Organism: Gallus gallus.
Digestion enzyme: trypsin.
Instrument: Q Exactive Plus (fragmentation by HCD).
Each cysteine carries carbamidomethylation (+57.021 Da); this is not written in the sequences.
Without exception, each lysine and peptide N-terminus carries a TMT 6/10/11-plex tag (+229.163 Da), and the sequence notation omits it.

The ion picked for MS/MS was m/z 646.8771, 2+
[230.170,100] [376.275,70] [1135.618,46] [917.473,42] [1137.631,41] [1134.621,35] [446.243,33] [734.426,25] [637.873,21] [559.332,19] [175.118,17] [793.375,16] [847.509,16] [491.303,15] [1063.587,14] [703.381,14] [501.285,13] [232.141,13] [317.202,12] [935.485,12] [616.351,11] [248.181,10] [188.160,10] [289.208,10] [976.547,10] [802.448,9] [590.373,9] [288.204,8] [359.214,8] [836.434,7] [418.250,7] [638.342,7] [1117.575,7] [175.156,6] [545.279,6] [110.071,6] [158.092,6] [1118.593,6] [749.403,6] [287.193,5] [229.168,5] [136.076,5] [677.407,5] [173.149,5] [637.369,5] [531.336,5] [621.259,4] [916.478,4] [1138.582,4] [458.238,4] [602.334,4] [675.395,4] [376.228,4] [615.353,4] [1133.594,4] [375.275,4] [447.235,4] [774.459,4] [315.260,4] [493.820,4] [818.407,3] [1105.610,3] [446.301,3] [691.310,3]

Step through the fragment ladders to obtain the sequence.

Precursor m/z 646.8771, charge 2+, neutral mass 1291.740 Da.

Series: y; read from: C-terminus; start: water plus a proton (19.018):
y1 376.275: +357.257 = K(+229.16)
y2 491.303: +115.028 = D
y3 590.373: +99.070 = V
y4 677.407: +87.034 = S
y5 734.426: +57.019 = G
y6 847.509: +113.083 = L/I
y7 976.547: +129.038 = E
Last y -> MH+ (whole peptide): 316.20 = S with the terminal +229.16

b series, reading in from the N-terminus, initial value a proton (1.007):
b1 317.202: +316.195 = S with the terminal +229.16
b2 446.243: +129.041 = E
b3 559.332: +113.089 = L/I
b4 616.351: +57.019 = G
b5 703.381: +87.030 = S
b6 802.448: +99.067 = V
b7 917.473: +115.025 = D
Going from the last b ion to the whole peptide (MH+ minus water): 357.26 = K(+229.16)

SELGSVDK is the matched peptide, and its calculated mass is 1291.739 Da. Note that the steps do not separate L from I.

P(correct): 0.99
Matched peaks: intact tag (230.170), a1 (289.208), b1 (317.202), y1 (376.275), a2 (418.250), b2 (446.243), y2 (491.303), a3 (531.336), b3 (559.332), y3 (590.373), b4 (616.351), precursor-H2O^2+ (637.873), y4 (677.407), b5 (703.381), y5 (734.426), a6 (774.459), b6 (802.448), y6 (847.509), b7 (917.473), y7 (976.547)